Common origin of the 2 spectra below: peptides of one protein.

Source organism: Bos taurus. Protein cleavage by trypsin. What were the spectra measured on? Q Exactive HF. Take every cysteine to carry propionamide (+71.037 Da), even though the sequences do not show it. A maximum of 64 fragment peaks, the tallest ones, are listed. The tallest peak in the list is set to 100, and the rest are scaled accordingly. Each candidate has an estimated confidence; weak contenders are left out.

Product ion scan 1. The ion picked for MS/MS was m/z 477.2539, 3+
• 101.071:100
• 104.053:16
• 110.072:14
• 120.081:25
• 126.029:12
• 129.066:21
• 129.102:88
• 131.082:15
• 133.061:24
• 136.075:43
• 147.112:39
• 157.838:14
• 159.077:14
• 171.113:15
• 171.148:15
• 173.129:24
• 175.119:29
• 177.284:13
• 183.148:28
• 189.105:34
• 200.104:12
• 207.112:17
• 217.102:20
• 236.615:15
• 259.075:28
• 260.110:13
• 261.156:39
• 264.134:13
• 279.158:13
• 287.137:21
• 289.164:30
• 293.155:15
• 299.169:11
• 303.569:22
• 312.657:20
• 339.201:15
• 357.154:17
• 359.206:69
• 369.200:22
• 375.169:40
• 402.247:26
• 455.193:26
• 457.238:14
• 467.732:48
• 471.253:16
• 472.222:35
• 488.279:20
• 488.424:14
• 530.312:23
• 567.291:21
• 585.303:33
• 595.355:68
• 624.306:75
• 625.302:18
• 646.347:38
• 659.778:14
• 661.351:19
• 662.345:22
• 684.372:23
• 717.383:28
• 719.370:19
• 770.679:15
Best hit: QM(ox)VPLQASAQVKN
ID confidence: 99%
Fragment assignments: 101.071 a1, 104.053 imm M, 131.082 y2 2+, 133.061 y1, 259.075 b2-NH3, 261.156 y2, 287.137 int(QAS), 299.169 int(AQV), 339.201 int(PLQ), 357.154 b3-H2O, 375.169 b3, 455.193 b4-NH3, 471.253 precursor-H2O 3+, 472.222 b4, 488.279 y4, 567.291 b5-H2O, 585.303 b5, 646.347 y6, 717.383 y7

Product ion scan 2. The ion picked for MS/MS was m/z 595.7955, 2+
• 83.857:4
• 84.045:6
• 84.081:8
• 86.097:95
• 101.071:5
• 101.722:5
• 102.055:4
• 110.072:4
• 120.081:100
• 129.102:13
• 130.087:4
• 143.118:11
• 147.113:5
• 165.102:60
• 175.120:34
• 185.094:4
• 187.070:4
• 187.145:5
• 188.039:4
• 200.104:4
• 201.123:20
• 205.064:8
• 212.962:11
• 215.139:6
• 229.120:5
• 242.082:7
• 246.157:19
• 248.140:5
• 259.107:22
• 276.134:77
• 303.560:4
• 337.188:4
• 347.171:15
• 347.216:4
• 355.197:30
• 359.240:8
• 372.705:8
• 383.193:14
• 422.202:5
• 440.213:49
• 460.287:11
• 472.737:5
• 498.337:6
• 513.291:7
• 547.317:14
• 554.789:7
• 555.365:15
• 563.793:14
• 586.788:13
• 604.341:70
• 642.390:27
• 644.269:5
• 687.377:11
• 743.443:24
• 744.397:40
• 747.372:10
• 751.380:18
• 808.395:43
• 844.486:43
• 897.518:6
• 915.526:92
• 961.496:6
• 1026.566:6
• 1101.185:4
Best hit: (pyro)-QTGLGM(ox)GSTLAR
ID confidence: 99%
Fragment assignments: 84.045 a1, 86.097 imm L/I, 101.071 imm Q, 175.120 y1, 185.094 a2, 246.157 y2, 355.197 a4, 359.240 y3, 383.193 b4, 422.202 b5-H2O, 440.213 b5, 460.287 y4, 547.317 y5, 563.793 precursor-CH4SO 2+, 586.788 precursor-H2O 2+, 604.341 y6, 644.269 b7, 687.377 y7-CH4SO, 744.397 y8-CH4SO, 751.380 y7, 808.395 y8
Likely interfering peptide: FQATTSGPLIR, 2+, precursor 595.83. Ions: 276.134 b2, 347.171 b3, 498.337 y4, 642.390 y6, 743.443 y7, 844.486 y8, 915.526 y9

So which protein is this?
Solute carrier family 22 member 6 (SLC22A6, Q864Z3).

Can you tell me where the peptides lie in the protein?
QTGLGMGSTLAR (455-466), QMVPLQASAQVKN (537-549).

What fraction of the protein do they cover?
The peptides cover 25 of the 549 residues, i.e. 5%.